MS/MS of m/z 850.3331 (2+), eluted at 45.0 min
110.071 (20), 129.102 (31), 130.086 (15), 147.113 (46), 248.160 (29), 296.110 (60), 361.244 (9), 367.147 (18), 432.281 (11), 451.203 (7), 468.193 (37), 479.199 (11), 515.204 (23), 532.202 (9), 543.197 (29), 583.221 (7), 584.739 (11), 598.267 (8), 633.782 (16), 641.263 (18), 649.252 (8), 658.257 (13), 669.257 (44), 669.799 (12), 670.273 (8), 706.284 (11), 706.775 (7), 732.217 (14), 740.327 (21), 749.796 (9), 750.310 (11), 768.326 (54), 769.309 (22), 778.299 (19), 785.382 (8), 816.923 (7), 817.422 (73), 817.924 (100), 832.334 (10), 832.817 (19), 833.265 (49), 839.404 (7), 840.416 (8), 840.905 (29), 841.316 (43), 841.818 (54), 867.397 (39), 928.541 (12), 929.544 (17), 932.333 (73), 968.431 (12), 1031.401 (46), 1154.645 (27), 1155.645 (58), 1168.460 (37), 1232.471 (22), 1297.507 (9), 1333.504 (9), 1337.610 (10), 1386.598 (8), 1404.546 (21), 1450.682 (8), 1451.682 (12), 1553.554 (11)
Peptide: GSGSNEHVVTC[Methylthio]DTAC[Methylthio]K
Match probability: 0.99
Mass error: +2.7 ppm
Intensity explained: 62%
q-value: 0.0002
Peak assignments:
  932.333 y8
  296.110 y2
  768.326 b8
  841.818 parent-NH3++
  833.265 y7
  147.113 y1
  1031.401 y9
  669.257 b7
  841.316 parent-H2O++
  867.397 b9
  468.193 y4
  1168.460 y10
  129.102 y1-H2O
  769.309 y14-H2O++
  1232.471 b12
  740.327 a8
  1404.546 b14
  110.071 H immonium
  778.299 y14++
  367.147 y3
  641.263 a7
  130.086 y1-NH3
  732.217 y6
  658.257 b13-H2O++
  968.431 b10
  750.310 b8-H2O
  1553.554 b15
  584.739 y10++
  706.284 y12++
  749.796 y13++
  1297.507 y11
  1333.504 b13
  532.202 b6
  649.252 y11++
  583.221 y5
  839.404 a9
Further peaks fit a co-eluting peptide: SNM[Oxidation]GHPEPASGLAALTK/2 at m/z 848.92, with y2 248.160, y3 361.244, y4 432.281, b5 543.197, y10 928.541, y12 1154.645

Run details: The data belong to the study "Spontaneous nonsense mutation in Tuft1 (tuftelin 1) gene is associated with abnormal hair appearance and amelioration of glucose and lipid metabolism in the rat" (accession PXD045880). Taxonomy: Rattus norvegicus. The sample: strain: BXH6 recombinant inbred; material: liver; genotype: Tuft1 nonsense mutant. Cleaved with trypsin. Mass spectrometer: Orbitrap Exploris 480. Fragmentation method: HCD.